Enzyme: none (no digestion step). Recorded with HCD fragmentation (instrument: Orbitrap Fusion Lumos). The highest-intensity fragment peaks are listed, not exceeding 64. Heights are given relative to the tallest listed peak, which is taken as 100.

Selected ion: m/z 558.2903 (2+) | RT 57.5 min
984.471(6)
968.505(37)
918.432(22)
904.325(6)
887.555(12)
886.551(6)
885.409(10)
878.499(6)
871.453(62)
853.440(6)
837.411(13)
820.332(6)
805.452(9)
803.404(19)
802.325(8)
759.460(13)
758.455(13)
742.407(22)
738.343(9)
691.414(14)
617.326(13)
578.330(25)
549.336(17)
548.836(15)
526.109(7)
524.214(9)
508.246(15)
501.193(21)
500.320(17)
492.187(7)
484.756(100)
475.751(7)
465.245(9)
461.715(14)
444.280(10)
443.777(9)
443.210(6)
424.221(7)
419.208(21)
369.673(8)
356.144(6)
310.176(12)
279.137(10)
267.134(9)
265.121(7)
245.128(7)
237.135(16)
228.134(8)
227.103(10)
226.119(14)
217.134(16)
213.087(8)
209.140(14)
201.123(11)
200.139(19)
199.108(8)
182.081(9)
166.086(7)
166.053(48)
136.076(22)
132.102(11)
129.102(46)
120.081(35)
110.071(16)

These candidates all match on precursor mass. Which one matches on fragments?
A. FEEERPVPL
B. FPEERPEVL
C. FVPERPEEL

Option: B; peptide: FPEERPEVL. Per candidate, the matched b and y ions number 4 for A, 9 for B and 4 for C.

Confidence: 0.99
Assigned peaks:
  120.081 immonium F
  132.102 y1
  217.134 a2
  245.128 b2
  356.144 internal-PEE
  443.210 b7 2+
  475.751 y8-H2O 2+
  484.756 y8 2+
  738.343 internal-PEERPE
  742.407 y6
  853.440 y7-H2O
  871.453 y7
  885.409 b7
  968.505 y8
  984.471 b8